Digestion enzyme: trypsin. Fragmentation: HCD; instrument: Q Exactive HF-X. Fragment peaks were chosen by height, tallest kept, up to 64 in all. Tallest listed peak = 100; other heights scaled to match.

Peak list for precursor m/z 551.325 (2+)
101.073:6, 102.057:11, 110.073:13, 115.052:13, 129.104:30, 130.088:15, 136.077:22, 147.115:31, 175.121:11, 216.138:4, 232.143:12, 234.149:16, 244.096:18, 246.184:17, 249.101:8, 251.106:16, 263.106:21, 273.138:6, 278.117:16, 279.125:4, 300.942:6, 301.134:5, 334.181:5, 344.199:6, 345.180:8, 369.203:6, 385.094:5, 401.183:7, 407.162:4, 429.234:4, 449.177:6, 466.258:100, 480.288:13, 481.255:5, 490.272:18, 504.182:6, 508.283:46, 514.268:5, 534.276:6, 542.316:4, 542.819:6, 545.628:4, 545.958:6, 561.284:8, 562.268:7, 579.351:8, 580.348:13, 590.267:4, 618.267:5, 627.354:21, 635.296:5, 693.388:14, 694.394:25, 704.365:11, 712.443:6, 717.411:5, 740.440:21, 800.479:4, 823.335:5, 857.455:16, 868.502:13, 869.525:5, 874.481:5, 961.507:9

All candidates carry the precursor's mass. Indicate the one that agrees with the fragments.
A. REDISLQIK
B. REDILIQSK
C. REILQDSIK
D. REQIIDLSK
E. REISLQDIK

The peptide is REDILIQSK (B).

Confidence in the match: 0.99
Assignments:
- 101.073: Imm-Q
- 102.057: Imm-E
- 129.104: y(1)-H2O+
- 130.088: y(1)-NH3+
- 147.115: y(1)+
- 216.138: y(2)-H2O+
- 234.149: y(2)+
- 344.199: y(3)-H2O+
- 345.180: y(3)-NH3+
- 401.183: b(3)+
- 514.268: b(4)+
- 542.316: prec-H2O++
- 542.819: prec-H2O++ 13C
- 627.354: b(5)+
- 712.443: a(6)+
- 740.440: b(6)+
- 868.502: b(7)+